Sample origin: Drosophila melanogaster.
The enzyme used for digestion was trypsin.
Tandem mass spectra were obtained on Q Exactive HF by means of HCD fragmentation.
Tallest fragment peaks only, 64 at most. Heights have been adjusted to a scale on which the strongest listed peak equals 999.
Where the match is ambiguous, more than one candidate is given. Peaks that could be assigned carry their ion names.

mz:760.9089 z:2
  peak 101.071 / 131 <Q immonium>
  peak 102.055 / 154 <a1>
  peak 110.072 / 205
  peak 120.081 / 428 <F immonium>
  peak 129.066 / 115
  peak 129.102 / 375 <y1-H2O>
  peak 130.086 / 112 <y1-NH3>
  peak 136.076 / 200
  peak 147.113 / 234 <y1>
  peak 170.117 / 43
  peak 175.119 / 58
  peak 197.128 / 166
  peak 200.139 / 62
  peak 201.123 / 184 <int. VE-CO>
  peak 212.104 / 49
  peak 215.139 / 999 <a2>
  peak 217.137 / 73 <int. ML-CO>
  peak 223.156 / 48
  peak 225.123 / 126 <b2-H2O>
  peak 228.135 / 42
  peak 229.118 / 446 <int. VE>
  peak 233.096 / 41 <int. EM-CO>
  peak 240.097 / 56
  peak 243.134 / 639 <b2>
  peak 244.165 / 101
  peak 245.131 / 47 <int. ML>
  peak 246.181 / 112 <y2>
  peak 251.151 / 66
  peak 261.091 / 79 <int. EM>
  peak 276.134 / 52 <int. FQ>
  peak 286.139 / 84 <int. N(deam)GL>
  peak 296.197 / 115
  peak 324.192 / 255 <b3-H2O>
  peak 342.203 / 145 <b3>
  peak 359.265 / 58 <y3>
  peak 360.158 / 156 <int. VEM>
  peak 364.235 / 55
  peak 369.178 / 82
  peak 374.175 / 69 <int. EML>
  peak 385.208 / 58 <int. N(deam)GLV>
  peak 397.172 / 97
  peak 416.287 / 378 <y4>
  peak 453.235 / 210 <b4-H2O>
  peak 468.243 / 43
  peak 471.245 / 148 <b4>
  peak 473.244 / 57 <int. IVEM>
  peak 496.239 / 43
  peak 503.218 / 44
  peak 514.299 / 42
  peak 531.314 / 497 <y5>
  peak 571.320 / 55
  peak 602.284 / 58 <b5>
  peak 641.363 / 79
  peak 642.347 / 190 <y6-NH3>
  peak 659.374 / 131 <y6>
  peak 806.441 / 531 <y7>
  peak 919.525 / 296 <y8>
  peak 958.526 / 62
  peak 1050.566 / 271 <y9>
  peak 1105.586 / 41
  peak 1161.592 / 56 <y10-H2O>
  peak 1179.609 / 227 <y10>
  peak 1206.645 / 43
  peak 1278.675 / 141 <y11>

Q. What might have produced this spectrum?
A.
  EIVEMLFQN(deam)GLVK [0.99]

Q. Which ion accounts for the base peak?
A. You are looking at a2 at m/z 215.139, which corresponds to the first 2 residues (EI), charge 1+, minus CO.

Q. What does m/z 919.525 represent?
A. m/z 919.525 is labelled y8, which refers to the last 8 residues (LFQNGLVK), charge 1+.